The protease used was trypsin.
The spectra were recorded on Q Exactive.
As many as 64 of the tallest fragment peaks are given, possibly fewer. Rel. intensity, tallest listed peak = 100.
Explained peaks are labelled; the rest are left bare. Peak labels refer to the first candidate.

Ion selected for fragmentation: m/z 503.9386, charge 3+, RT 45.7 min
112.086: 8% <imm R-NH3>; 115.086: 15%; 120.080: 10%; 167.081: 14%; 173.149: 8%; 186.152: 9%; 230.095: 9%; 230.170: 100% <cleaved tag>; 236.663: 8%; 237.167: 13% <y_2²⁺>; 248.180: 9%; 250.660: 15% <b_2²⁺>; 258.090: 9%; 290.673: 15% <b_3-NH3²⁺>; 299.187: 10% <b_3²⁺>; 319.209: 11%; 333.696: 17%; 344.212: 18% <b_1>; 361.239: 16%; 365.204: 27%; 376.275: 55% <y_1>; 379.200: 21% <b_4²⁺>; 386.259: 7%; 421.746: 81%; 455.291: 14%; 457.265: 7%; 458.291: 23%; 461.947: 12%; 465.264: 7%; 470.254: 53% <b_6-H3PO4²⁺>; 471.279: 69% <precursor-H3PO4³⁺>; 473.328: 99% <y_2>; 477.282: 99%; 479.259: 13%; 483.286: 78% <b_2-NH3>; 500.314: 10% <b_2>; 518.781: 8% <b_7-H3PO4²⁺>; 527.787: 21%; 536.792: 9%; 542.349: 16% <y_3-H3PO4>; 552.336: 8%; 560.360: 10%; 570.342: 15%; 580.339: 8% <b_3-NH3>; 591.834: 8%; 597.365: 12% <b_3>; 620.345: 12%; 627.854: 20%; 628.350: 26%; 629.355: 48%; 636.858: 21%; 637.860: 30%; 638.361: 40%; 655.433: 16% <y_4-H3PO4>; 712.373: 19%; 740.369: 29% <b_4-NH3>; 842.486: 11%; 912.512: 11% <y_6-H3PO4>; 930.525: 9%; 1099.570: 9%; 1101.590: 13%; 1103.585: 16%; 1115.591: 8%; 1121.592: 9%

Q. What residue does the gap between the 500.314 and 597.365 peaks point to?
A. gap=97.051; residue=proline (P); residue mass=97.053

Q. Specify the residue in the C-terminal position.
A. It is lysine (K).

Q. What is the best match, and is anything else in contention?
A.
1. [TMT6plex]-NRPC[Carbamidomethyl]LS[Phospho]PK[TMT6plex] (0.99)

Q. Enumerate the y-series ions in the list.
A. y1 and y2.

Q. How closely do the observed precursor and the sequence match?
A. Computed m/z 503.9386, giving 0.0 ppm error.

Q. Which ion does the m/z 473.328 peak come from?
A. What appears at m/z 473.328 is y_2, namely the last 2 residues (PK), charge 1+.

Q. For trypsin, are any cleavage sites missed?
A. There are none.